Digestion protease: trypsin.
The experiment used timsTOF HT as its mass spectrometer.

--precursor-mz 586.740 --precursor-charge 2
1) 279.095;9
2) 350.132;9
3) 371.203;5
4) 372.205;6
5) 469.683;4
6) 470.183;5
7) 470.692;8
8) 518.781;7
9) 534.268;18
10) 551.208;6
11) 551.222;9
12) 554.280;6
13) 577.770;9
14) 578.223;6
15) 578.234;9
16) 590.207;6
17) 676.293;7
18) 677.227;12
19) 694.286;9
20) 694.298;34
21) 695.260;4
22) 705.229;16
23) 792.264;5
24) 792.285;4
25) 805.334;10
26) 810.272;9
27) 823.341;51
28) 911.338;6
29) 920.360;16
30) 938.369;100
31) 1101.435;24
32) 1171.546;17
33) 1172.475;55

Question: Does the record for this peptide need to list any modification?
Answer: Yes, specifically carbamidomethylation on C5.

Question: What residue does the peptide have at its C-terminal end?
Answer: Lysine, symbol K.

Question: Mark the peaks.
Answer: y3 = 371.203 | y4 = 534.268 | y5 = 694.298 | y6 = 823.341 | y7 = 938.369 | y7++ = 469.683 | y8 = 1101.435 | y8++ = 551.222 | b3 = 350.132 | y5-H2O = 676.293 | y6-H2O = 805.334 | y7-H2O = 920.360 | p-NH3++ = 578.223 | p = 1172.475 | int EC(+57.02)YH = 590.207 | y7++ iso1 = 470.183

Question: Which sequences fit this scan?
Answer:
1) AYDEC(+57.02)YHSK | 99%

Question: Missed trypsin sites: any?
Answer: Zero.